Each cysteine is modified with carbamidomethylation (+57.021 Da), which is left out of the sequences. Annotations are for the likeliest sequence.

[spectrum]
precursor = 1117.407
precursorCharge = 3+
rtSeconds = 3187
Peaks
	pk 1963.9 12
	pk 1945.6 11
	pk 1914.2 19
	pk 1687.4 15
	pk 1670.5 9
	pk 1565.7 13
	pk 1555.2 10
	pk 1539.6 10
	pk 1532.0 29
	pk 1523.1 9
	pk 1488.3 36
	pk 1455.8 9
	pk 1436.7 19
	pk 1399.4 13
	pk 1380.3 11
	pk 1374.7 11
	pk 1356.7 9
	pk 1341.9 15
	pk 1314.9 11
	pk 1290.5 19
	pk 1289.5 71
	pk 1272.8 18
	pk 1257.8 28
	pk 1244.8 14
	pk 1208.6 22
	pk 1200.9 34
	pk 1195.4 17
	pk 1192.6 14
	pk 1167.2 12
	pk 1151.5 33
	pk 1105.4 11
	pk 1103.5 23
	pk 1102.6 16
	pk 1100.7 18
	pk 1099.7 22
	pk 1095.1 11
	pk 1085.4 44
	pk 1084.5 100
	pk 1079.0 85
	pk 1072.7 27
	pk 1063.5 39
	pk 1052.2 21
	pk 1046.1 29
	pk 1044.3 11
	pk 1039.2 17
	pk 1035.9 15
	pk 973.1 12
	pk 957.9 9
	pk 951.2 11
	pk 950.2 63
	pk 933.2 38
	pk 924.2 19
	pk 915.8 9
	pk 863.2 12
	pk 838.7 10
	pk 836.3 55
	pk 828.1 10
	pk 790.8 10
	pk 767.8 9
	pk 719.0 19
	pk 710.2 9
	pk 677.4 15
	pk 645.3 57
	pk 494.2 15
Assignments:
| m/z | ion |
|---|---|
| 836.3 | y7 |
| 950.2 | y8 |
| 1063.5 | y9 |
| 1192.6 | y10 |
| 1289.5 | y11 |
| 645.3 | y11^2+ |
| 1436.7 | y12 |
| 719.0 | y12^2+ |
| 1565.7 | y13 |
| 1244.8 | y20^2+ |
| 1532.0 | y25^2+ |
| 863.2 | b7 |
| 1555.2 | b12 |
| 1670.5 | b13 |
| 957.9 | b15^2+ |
| 1200.9 | b19^2+ |
| 1257.8 | b20^2+ |
| 1195.4 | y20-98^2+ |
| 1523.1 | y25-18^2+ |
| 1687.4 | b14-98 |
| 1539.6 | b26-98^2+ |
| 1488.3 | y24^2+ or b24^2+ |
| 1084.5 | p-98^3+ |
| 951.2 | y8 13C |
| 1290.5 | y11 13C |
ID: WTSDEEDKS(+79.97)S(+79.97)DDDDEFPELNGPFCAER
Assignment confidence: favoured
Lower-ranked matches: WTS(+79.97)DEEDKS(+79.97)SDDDDEFPELNGPFCAER - outside chance; WTS(+79.97)DEEDKSS(+79.97)DDDDEFPELNGPFCAER - outside chance
Protein: Leucine-rich repeat-containing protein 46 (Lrrc46, Q9DAP0) | Residues: 177-203 | Taxon: Mus musculus | Neutral mass: 3349.199 Da

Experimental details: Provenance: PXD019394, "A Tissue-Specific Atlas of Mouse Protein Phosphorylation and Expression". Derived from Mus musculus. The sample: run type: fraction series; material: testis; extract: phosphopeptides, SCX-IMAC enrichment; fraction: 7. Proteins were digested with trypsin. Instrument and fragmentation method: LTQ Orbitrap, CID. Fragment m/z values are accurate only to about 0.5.